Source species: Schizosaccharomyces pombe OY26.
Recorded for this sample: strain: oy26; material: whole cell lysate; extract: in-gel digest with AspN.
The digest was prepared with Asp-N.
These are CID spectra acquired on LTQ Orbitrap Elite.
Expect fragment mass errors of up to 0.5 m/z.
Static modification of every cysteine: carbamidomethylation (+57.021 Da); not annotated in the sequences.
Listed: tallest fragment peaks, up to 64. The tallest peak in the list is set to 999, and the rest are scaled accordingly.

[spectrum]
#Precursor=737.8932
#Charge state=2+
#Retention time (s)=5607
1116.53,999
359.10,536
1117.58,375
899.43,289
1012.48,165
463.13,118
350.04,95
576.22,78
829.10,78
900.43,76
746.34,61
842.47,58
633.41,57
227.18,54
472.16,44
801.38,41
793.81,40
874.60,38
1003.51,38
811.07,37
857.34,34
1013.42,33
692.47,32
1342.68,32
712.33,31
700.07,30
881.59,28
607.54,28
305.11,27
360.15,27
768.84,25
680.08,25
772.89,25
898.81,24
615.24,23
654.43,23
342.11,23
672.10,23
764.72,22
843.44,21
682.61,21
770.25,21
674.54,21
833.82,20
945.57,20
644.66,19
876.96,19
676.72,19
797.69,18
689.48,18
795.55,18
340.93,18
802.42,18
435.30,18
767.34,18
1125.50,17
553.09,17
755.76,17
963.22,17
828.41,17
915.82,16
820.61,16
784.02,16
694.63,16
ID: DAYIIGLKELPEN
P(correct): 99%
Calculated mass: 1473.7715 Da
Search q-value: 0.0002
Protein: Saccharopine dehydrogenase [NAD(+), L-lysine-forming] (lys3, Q09694)
Residues: 70-82
Precursor neutral mass: 1473.772 Da
Fragment assignments: [(359.10, "y(3)"), (472.16, "y(4)"), (842.47, "y(7)"), (899.43, "y(8)"), (1012.48, "y(9)"), (350.04, "b(3)"), (463.13, "b(4)"), (576.22, "b(5)"), (633.41, "b(6)"), (746.34, "b(7)"), (1003.51, "b(9)"), (1116.53, "b(10)"), (342.11, "y(3)-NH3"), (712.33, "y(6)-NH3"), (615.24, "b(6)-H2O"), (857.34, "b(8)-NH3"), (360.15, "y(3)+i"), (843.44, "y(7)+i"), (900.43, "y(8)+i"), (1013.42, "y(9)+i"), (1117.58, "b(10)+i")]